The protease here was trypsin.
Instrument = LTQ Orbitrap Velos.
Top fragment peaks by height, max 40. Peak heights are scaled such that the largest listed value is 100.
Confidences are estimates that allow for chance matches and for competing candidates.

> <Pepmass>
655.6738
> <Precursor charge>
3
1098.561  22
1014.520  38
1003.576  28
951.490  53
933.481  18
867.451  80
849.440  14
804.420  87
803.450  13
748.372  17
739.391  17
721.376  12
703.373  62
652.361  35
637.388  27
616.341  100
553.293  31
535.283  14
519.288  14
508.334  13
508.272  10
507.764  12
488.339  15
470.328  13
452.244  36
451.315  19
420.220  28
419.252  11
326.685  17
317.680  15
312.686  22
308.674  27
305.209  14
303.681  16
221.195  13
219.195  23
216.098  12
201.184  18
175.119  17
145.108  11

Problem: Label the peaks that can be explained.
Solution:
| m/z | ion |
|---|---|
| 175.119 | y1 +R |
| 420.220 | y4 +ASS |
| 519.288 | y5 +V |
| 616.341 | y6 +P |
| 308.674 | y6++ |
| 703.373 | y7 +S |
| 804.420 | y8 +T |
| 951.490 | y9 +F |
| 1098.561 | y10 +F |
| 452.244 | b1 +[iTRAQ8plex]-M[Oxidation] |
| 553.293 | b2 +T |
| 652.361 | b3 +V |
| 739.391 | b4 +S |
| 867.451 | b5 +Q |
| 1014.520 | b6 +F |
| 933.481 | y9-H2O |
| 748.372 | y14-H2O++ |
| 535.283 | b2-H2O |
| 803.450 | b5-CH4SO |
| 849.440 | b5-H2O |
| 216.098 | int(SQ) |

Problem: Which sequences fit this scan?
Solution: [iTRAQ8plex]-M[Oxidation]TVSQFFTSPVASSR
Match confidence: 0.99

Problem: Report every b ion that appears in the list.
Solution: b1, b2, b3, b4, b5 and b6.

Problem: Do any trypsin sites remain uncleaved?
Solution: It has none.

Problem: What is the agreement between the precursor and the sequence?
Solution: Calculated m/z: 655.6733; error: +0.8 ppm.